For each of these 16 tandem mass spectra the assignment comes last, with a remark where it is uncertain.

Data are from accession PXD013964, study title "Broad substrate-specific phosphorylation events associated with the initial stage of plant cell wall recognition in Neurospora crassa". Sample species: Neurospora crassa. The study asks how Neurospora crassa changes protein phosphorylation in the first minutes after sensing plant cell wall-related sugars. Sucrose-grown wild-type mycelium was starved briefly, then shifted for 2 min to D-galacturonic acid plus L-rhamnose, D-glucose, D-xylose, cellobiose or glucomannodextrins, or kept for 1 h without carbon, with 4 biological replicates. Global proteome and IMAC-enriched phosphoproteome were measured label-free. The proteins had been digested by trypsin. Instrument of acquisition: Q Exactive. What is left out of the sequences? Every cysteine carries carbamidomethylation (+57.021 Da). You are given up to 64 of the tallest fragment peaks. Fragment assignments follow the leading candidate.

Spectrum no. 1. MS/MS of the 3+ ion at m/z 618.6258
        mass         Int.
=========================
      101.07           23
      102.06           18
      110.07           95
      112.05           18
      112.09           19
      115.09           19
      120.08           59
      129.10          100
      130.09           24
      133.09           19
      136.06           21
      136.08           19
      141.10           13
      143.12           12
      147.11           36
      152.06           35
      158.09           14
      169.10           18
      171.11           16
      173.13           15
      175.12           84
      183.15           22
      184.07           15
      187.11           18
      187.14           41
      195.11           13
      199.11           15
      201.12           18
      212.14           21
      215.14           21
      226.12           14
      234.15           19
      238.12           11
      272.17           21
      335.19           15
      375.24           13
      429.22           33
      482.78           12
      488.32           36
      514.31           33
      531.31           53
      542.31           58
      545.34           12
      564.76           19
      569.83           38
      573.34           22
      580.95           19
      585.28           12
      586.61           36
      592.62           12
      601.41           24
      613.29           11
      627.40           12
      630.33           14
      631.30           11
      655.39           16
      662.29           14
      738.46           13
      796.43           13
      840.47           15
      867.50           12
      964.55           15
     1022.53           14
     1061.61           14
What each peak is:
175.12: y1
375.24: y3
488.32: y4
601.41: y5
738.46: y6
867.50: y7
964.55: y8
482.78: y8^2+
1061.61: y9
531.31: y9^2+
158.09: y1-17
212.14: b2-98
102.06: immonium E
110.07: immonium H
112.09: immonium R-17
Call: KT[Phospho]S[Phospho]SVEPPEHIISLR at M+1 (0.35); or KTS[Phospho]S[Phospho]VEPPEHIISLR at M+1 (0.30); or KT[Phospho]SS[Phospho]VEPPEHIISLR at M+1 (0.30)
Same sequence; the site is what is uncertain.
Measured neutral mass: 1852.856 Da (M+1 peak)

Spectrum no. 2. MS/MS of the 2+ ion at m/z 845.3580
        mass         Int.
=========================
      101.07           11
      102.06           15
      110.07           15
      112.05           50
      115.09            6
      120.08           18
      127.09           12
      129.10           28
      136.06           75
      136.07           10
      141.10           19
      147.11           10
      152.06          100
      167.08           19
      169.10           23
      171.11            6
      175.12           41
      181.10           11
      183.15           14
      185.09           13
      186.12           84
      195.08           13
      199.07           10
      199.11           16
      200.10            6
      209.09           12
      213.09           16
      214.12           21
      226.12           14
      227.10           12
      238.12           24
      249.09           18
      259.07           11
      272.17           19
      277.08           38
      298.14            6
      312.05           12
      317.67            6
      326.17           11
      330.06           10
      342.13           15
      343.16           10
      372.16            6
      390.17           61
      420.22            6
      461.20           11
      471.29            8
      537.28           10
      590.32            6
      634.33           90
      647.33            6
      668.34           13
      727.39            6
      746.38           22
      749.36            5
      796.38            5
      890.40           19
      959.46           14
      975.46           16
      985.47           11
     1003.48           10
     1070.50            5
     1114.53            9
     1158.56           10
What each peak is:
175.12: y1
420.22: y4
277.08: b2
390.17: b3
461.20: b4
890.40: y9-98
1003.48: y10-98
213.09: b2-64
259.07: b2-18
326.17: b3-64
372.16: b3-18
249.09: a2
101.07: immonium Q
102.06: immonium E
Call: M[Oxidation]ELAQLGENTS[Phospho]TSGR (0.60); or M[Oxidation]ELAQLGENT[Phospho]STSGR (0.30)
Same sequence; the site is what is uncertain.
Measured neutral mass: 1688.701 Da

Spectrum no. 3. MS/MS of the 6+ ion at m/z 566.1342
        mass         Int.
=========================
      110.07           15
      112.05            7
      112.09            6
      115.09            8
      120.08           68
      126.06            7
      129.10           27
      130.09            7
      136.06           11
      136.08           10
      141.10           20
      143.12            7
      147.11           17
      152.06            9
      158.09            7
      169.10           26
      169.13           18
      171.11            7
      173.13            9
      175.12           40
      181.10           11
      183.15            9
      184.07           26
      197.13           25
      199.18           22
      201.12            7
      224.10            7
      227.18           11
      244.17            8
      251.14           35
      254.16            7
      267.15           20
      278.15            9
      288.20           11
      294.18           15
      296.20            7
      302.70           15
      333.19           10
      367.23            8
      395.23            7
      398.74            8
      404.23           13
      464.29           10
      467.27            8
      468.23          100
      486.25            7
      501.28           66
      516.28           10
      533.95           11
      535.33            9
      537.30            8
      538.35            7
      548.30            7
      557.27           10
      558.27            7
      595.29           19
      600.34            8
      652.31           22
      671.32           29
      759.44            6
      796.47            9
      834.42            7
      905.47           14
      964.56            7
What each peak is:
175.12: y1
333.19: y3
404.23: y4
501.28: y5
251.14: y5^2+
600.34: y6
796.47: y8
398.74: y8^2+
964.56: y10
254.16: b2
557.27: b5
671.32: b6
158.09: y1-17
294.18: internal PPV
296.20: internal PVV
367.23: internal PVVA
395.23: internal PTVP
464.29: internal PPVVA
535.33: internal PPVVAA
112.09: immonium R-17
Call: RPSSENPPS[Phospho]PTVPAPPVVAAPPTVPAPVVPASAR at M+2 (0.80); or RPSSENPPSPT[Phospho]VPAPPVVAAPPTVPAPVVPASAR at M+2 (0.05)
Same sequence; the site is what is uncertain.
Measured neutral mass: 3390.762 Da (M+2 peak)

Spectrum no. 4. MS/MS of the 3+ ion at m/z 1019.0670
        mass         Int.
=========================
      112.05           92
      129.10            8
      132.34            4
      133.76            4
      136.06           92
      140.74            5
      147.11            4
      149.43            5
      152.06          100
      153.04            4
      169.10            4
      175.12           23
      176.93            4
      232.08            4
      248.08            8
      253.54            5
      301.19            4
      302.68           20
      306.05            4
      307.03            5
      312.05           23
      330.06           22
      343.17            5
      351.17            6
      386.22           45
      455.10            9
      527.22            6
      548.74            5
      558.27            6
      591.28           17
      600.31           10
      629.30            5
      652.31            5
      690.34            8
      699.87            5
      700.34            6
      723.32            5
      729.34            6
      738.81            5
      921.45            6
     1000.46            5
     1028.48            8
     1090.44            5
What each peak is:
175.12: y1
386.22: y3
558.27: y5
629.30: y6
700.34: y7
1028.48: y11
738.81: y15^2+
343.17: b3
527.22: b5-98
Call: RADS[Phospho]DVGQM[Oxidation]TLQT[Phospho]PPSS[Phospho]PGSSAAGDPNR (0.45); or RADS[Phospho]DVGQM[Oxidation]T[Phospho]LQTPPSS[Phospho]PGSSAAGDPNR (0.10); or RADS[Phospho]DVGQM[Oxidation]TLQT[Phospho]PPS[Phospho]SPGSSAAGDPNR (0.10); or RADSDVGQM[Oxidation]T[Phospho]LQT[Phospho]PPSS[Phospho]PGSSAAGDPNR (0.05)
Same sequence; the site is what is uncertain.
Measured neutral mass: 3054.179 Da

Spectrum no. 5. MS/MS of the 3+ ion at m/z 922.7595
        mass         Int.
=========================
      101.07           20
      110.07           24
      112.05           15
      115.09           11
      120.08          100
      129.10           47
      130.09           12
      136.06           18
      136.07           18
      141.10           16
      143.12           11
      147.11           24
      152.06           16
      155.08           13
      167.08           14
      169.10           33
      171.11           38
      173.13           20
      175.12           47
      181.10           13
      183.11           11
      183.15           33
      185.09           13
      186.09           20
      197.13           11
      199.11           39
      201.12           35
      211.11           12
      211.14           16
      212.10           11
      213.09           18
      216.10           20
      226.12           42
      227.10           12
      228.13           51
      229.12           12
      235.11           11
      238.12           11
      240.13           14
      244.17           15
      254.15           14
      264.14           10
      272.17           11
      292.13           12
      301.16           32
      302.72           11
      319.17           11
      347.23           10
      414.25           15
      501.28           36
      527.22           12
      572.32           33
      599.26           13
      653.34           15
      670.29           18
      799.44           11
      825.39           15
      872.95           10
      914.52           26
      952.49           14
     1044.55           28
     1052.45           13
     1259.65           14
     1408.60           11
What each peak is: none made
Call: no confident match
Measured neutral mass: 2765.257 Da

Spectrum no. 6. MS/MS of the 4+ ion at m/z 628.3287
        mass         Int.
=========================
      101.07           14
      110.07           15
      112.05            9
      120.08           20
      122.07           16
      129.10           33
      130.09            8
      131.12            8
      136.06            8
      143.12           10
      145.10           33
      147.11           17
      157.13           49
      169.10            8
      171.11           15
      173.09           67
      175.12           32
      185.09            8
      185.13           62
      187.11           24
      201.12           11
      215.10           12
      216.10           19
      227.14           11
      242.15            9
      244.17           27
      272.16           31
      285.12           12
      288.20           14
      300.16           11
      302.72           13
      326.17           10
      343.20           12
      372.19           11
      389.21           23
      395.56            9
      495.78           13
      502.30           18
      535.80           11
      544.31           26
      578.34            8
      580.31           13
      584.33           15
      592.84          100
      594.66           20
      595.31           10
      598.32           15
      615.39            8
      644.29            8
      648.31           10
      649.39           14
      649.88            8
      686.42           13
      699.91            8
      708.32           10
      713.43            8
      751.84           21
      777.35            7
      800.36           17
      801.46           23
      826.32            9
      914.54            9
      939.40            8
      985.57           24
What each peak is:
175.12: y1
288.20: y2
495.78: y8^2+
544.31: y9^2+
592.84: y10^2+
395.56: y10^3+
699.91: y12^2+
216.10: b2
535.80: y9-17^2+
584.33: y10-17^2+
285.12: b3-98
598.32: b6-98
101.07: immonium Q
110.07: immonium H
Call: TNS[Phospho]LTVISQSTLPPPSRPQHLR at M+1 (0.40); or TNSLT[Phospho]VISQSTLPPPSRPQHLR at M+1 (0.20); or TNSLTVIS[Phospho]QSTLPPPSRPQHLR at M+1 (0.15); or TNSLTVISQS[Phospho]TLPPPSRPQHLR at M+1 (0.05)
Same sequence; the site is what is uncertain.
Measured neutral mass: 2509.286 Da (M+1 peak)

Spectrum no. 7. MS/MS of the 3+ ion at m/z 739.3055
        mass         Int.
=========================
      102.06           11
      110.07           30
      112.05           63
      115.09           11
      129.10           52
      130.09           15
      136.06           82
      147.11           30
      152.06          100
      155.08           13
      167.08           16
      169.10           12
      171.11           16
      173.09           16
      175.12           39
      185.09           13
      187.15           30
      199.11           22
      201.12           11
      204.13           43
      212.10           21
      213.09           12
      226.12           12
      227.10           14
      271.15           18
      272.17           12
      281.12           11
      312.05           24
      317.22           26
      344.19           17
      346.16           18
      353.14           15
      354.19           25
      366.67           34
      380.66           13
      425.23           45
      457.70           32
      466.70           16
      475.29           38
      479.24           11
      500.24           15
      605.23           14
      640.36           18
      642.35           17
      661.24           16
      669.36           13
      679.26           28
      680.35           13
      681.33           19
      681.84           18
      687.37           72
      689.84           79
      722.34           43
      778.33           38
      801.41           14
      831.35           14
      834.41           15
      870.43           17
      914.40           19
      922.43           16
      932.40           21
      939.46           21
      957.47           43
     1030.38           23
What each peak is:
147.11: y1
204.13: y2
317.22: y3
475.29: y5
687.37: y7
344.19: y7^2+
801.41: y8
271.15: b2
129.10: y1-18
130.09: y1-17
201.12: y4-17^2+
669.36: y7-18
870.43: y9-98
957.47: y10-98
479.24: y10-98^2+
354.19: b3-98
425.23: b4-98
679.26: b6-98
778.33: b7-98
1030.38: b9-18
Call: RNT[Phospho]ASS[Phospho]VATLSS[Phospho]NPDGTLGK (0.55); or RNT[Phospho]AS[Phospho]SVATLSS[Phospho]NPDGTLGK (0.20); or RNT[Phospho]ASS[Phospho]VATLS[Phospho]SNPDGTLGK (0.10)
Same sequence; the site is what is uncertain.
Measured neutral mass: 2214.895 Da

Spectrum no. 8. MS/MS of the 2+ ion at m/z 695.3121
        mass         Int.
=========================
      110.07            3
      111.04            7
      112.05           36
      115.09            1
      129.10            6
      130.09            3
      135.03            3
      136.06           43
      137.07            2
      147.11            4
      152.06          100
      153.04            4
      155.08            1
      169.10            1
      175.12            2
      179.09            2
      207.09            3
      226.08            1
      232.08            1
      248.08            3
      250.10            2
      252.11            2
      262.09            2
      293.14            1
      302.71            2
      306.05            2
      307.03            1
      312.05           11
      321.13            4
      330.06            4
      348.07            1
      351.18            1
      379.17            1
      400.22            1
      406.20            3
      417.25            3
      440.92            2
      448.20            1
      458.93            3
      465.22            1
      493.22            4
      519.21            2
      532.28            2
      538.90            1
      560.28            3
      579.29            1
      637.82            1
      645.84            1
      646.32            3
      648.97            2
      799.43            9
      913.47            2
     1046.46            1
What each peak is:
147.11: y1
417.25: y4
532.28: y5
799.43: y8
400.22: y8^2+
913.47: y9
129.10: y1-18
130.09: y1-17
560.28: y11-98^2+
155.08: b2-18
379.17: b4-98
493.22: b5-98
1046.46: b11-98
646.32: p-98^2+
110.07: immonium H
Call: TAS[Phospho]HNPAVDNGVK (0.80); or T[Phospho]ASHNPAVDNGVK (0.10)
Same sequence; the site is what is uncertain.
Measured neutral mass: 1388.610 Da

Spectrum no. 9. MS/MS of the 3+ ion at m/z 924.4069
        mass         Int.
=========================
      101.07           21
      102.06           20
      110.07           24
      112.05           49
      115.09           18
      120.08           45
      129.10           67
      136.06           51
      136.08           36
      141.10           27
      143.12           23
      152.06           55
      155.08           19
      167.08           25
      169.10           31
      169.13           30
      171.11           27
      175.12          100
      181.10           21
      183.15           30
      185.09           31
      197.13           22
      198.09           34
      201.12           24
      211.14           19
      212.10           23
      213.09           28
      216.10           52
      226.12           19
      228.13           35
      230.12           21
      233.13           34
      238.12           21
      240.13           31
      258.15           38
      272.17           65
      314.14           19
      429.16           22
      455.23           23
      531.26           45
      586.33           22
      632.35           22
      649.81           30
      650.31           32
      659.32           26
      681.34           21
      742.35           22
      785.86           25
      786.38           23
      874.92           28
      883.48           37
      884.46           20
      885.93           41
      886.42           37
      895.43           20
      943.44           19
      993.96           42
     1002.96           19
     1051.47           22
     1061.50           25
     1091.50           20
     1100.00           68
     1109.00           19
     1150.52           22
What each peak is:
175.12: y1
1061.50: y8
531.26: y8^2+
258.15: b3
586.33: y4-18
649.81: y11-98^2+
742.35: y13-98^2+
785.86: y14-98^2+
885.93: y16-98^2+
943.44: y17-98^2+
993.96: y18-98^2+
1100.00: y20-98^2+
1150.52: y21-98^2+
240.13: b3-18
455.23: b5-18
314.14: internal TPD
429.16: internal PDTD
101.07: immonium Q
102.06: immonium E
Call: SGINTPDTDSLSGQPAS[Phospho]PCEACLRR at M+2 (0.90)
Bond coverage: 3 of 24 | Measured neutral mass: 2770.199 Da (M+2 peak)

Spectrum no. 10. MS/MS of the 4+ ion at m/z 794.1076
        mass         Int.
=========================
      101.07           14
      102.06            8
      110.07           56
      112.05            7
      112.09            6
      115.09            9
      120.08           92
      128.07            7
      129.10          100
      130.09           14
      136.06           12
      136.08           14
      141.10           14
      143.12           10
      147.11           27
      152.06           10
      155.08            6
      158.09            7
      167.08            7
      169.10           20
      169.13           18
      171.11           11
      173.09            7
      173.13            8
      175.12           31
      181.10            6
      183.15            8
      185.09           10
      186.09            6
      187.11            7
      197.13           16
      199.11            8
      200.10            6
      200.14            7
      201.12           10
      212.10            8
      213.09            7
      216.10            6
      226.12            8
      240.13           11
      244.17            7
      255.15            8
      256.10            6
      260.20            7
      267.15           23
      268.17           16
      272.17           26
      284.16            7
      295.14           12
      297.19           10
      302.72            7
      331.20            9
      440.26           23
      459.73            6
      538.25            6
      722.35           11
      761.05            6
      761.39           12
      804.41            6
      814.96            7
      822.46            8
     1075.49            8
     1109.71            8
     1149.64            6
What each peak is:
175.12: y1
272.17: y2
440.26: y4
1149.64: y12
158.09: y1-17
255.15: y2-17
240.13: b2-17
120.08: b2-18^2+
268.17: internal GIP
101.07: immonium Q
102.06: immonium E
110.07: immonium H
112.09: immonium R-17
Call: KQTCGCGSVHGNSTEDHS[Phospho]PTAAAQGIPAPR at M+2 (0.35); or TTSREAQHDYGMVNGSGHDADIEDQKSPK (0.15); or KQTCGCGS[Phospho]VHGNSTEDHSPTAAAQGIPAPR at M+2 (0.05); or KQTCGCGSVHGNS[Phospho]TEDHSPTAAAQGIPAPR at M+2 (0.05)
Measured neutral mass: 3172.401 Da (M+2 peak)

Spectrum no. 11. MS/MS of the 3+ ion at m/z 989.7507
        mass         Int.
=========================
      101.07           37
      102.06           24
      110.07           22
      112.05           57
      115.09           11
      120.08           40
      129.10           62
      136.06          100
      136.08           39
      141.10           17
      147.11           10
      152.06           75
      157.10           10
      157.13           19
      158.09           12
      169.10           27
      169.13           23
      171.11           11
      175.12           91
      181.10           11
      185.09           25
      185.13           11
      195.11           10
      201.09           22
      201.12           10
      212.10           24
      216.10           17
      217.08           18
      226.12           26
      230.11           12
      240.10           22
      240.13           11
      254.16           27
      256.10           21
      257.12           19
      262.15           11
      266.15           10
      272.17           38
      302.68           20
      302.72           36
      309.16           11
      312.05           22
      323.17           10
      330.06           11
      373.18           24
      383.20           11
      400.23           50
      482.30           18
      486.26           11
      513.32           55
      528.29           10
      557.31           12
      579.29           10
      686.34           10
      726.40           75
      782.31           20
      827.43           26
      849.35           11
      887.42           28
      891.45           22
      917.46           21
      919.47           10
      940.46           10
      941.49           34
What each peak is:
175.12: y1
400.23: y4
528.29: y5
726.40: y7
827.43: y8
230.11: b2
158.09: y1-17
383.20: y4-17
212.10: b2-18
101.07: a1
226.12: internal PGA
102.06: immonium E
120.08: immonium F
136.08: immonium Y
Call: QTSSFY[Phospho]APESQSDTDADDLTPTQPGAR at M+2 (0.20); or QTSS[Phospho]FYAPESQSDTDADDLTPTQPGAR at M+2 (0.15); or QTS[Phospho]SFYAPESQSDTDADDLTPTQPGAR at M+2 (0.15)
Same sequence; the site is what is uncertain.
Measured neutral mass: 2966.230 Da (M+2 peak)

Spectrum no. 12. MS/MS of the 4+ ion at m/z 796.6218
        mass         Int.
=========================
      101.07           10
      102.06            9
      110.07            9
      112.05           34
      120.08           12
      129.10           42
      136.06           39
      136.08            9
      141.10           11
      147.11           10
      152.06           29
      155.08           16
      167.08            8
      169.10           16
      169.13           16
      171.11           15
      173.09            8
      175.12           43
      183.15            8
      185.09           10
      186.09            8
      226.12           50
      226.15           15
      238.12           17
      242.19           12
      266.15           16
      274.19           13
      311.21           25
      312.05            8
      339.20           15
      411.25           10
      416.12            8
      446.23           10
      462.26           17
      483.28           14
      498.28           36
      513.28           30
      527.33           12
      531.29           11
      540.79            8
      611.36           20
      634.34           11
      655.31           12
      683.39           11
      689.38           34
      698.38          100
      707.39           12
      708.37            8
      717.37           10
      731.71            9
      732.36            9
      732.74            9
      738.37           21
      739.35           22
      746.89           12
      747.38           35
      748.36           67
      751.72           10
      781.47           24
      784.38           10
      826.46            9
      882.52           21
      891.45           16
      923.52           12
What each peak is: none made
Call: no peptide assigned
Measured neutral mass: 3182.458 Da

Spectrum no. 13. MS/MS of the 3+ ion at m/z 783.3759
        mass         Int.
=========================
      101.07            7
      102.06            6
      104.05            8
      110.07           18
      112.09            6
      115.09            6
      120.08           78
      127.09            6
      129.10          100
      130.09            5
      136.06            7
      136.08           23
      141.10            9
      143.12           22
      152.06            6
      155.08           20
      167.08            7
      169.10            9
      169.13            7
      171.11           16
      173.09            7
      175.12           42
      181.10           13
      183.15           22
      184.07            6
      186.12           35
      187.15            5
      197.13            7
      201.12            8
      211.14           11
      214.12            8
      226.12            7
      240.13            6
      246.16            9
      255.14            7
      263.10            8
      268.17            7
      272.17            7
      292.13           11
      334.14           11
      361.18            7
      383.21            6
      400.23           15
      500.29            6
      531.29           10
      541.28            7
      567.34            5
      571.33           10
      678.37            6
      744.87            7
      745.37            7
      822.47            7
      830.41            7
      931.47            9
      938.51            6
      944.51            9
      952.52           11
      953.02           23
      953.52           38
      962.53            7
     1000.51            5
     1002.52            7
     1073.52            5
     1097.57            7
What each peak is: none made
Call: unidentified
Measured neutral mass: 2347.106 Da

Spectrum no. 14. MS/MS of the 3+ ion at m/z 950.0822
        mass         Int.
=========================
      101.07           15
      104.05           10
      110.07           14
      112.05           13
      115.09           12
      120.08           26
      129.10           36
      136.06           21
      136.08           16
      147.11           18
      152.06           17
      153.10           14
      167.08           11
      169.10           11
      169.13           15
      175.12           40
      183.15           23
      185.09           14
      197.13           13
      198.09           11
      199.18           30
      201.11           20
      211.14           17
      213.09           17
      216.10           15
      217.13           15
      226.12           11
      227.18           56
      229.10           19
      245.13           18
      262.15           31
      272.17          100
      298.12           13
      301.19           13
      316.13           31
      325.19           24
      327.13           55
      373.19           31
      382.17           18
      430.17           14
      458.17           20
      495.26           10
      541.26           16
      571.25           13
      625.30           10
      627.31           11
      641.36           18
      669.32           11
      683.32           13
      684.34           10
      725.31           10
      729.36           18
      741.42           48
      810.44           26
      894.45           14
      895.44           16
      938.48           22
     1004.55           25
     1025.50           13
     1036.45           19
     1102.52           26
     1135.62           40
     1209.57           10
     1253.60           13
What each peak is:
175.12: y1
272.17: y2
725.31: y6
1036.45: y9
938.48: y9-98
1025.50: y10-98
1253.60: y12-98
627.31: y12-98^2+
495.26: b5-64
101.07: immonium Q
104.05: immonium M
120.08: immonium F
Call: M[Oxidation]SPLNTDSSPFQSSPMSPVDNATS[Phospho]PR at M+2 (0.40); or MSPLNTDSSPFQSSPM[Oxidation]SPVDNAT[Phospho]SPR at M+2 (0.15)
Same sequence; the site is what is uncertain.
Measured neutral mass: 2847.225 Da (M+2 peak)

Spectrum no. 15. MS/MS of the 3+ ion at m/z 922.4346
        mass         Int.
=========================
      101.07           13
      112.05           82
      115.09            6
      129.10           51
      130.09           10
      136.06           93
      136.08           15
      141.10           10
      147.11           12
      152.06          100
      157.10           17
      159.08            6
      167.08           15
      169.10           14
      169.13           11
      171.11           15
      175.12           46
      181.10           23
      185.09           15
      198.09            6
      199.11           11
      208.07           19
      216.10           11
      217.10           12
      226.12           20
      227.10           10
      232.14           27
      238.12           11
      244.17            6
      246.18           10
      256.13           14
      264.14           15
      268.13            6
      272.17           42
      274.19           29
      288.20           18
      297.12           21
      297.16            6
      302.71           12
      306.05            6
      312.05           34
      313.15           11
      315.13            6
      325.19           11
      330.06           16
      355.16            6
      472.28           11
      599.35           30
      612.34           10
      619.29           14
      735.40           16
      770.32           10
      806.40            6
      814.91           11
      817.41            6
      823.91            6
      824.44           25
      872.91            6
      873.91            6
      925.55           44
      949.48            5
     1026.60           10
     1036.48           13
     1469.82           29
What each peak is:
175.12: y1
274.19: y2
599.35: y5
925.55: y8
1026.60: y9
1469.82: y14
735.40: y14^2+
181.10: b2-64
770.32: b8-98
217.10: a2
101.07: immonium Q
Call: M[Oxidation]PPSQSGS[Phospho]PGSSVPTSSATPTKPVEVR at M+1 (0.40); or M[Oxidation]PPSQS[Phospho]GSPGSSVPTSSATPTKPVEVR at M+1 (0.15); or M[Oxidation]PPSQSGSPGSS[Phospho]VPTSSATPTKPVEVR at M+1 (0.10); or M[Oxidation]PPS[Phospho]QSGSPGSSVPTSSATPTKPVEVR at M+1 (0.10)
Same sequence; the site is what is uncertain.
Measured neutral mass: 2764.282 Da (M+1 peak)

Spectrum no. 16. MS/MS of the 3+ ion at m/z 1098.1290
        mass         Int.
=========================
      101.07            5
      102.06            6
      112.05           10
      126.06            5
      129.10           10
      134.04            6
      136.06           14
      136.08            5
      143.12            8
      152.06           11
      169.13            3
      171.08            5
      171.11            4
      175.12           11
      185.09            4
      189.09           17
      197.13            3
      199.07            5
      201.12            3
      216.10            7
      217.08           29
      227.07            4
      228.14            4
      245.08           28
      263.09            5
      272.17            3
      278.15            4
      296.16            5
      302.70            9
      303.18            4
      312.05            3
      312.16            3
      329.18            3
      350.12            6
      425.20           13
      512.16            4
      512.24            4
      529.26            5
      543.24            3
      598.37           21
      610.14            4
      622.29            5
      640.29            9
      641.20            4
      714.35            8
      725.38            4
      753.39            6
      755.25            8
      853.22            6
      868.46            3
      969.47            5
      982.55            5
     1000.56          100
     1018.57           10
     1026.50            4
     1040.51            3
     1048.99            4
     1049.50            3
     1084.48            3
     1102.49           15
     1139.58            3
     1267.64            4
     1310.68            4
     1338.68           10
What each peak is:
134.04: y1
263.09: y2
350.12: y3
1102.49: y10
171.11: b2
228.14: b3
714.35: b8
1026.50: b12
1139.58: b13
1267.64: b15
1338.68: b16
245.08: y2-18
1084.48: y10-18
143.12: a2
1310.68: a16
216.10: internal GAS
278.15: internal PPT-18
296.16: internal PPT
329.18: internal SQL
425.20: internal PPTE
512.24: internal PPTES
543.24: internal PTESQ
610.14: internal PDS[Phospho]DD
640.29: internal PPTESQ
101.07: immonium Q
102.06: immonium E
Call: GIGAGDSRPGASLGAAPDS[Phospho]DDENPPTESQLSED (0.80); or GIGAGDSRPGASLGAAPDSDDENPPTES[Phospho]QLSED (0.05)
Same sequence; the site is what is uncertain.
Measured neutral mass: 3291.365 Da